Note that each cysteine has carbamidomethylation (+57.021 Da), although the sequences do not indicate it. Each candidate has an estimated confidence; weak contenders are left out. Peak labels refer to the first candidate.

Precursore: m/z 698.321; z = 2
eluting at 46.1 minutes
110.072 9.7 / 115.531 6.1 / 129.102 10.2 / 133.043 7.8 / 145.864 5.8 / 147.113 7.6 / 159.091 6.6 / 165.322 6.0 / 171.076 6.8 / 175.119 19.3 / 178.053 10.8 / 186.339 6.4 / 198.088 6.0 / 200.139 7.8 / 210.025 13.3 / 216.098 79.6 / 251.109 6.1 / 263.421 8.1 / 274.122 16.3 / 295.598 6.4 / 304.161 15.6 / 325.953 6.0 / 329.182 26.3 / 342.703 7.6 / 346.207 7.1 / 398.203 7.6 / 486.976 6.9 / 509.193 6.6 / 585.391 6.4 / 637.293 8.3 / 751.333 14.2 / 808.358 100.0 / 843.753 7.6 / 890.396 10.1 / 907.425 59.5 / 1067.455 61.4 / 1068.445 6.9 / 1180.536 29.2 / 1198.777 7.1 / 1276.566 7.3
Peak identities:
m/z 133.043: Imm-C(cam)
m/z 175.119: y1
m/z 198.088: b2-H2O
m/z 216.098: b2
m/z 274.122: LC internal
m/z 304.161: y2
m/z 329.182: b3
m/z 637.293: y5
m/z 751.333: y6
m/z 808.358: y7
m/z 890.396: y8-NH3
m/z 907.425: y8
m/z 1067.455: y9
m/z 1180.536: y10
m/z 1276.566: y11-H2O
Match: TNLCVGNGFEER 99%
Elemental formula: C57H90N18O21S; Matched intensity: 71%; Backbone bonds with an ion: 8 of 11; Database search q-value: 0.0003; Order taken from the database: T1-N2, G8-E10

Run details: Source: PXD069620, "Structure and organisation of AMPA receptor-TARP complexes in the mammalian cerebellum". The specimen is from Sus scrofa domesticus. The peptides come from proteins digested with trypsin. Data were collected with HCD fragmentation on Q Exactive Plus.